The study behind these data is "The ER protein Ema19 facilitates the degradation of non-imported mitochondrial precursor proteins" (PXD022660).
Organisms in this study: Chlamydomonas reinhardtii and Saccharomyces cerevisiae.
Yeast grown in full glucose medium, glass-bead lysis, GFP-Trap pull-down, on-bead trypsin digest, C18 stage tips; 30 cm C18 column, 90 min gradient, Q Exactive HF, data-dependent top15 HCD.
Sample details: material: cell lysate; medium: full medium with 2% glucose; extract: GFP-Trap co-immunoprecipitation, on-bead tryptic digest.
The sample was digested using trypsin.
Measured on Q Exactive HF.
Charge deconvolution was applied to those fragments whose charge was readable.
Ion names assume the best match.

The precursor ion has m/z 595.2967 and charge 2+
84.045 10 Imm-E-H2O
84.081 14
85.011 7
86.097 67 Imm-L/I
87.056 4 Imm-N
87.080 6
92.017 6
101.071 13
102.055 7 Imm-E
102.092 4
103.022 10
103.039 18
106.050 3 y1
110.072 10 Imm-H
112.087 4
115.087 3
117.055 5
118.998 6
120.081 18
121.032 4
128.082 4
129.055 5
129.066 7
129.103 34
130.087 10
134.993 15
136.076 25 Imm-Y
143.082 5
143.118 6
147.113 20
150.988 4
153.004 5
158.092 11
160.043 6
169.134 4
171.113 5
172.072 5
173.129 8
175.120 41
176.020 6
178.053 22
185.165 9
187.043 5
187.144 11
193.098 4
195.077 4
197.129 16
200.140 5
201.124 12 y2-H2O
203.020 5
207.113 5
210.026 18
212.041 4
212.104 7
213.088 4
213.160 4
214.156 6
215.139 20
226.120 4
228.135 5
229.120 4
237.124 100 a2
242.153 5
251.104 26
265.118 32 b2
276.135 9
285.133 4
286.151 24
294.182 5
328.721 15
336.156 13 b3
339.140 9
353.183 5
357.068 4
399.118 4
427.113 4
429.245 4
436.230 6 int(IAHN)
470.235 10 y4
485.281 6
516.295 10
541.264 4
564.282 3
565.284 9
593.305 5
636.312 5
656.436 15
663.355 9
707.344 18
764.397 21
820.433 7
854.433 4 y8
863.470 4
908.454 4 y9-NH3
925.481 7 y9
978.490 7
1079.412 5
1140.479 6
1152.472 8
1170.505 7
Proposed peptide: TYAAEIAHNIS (low, 55%)
Neutral mass: 1188.579 Da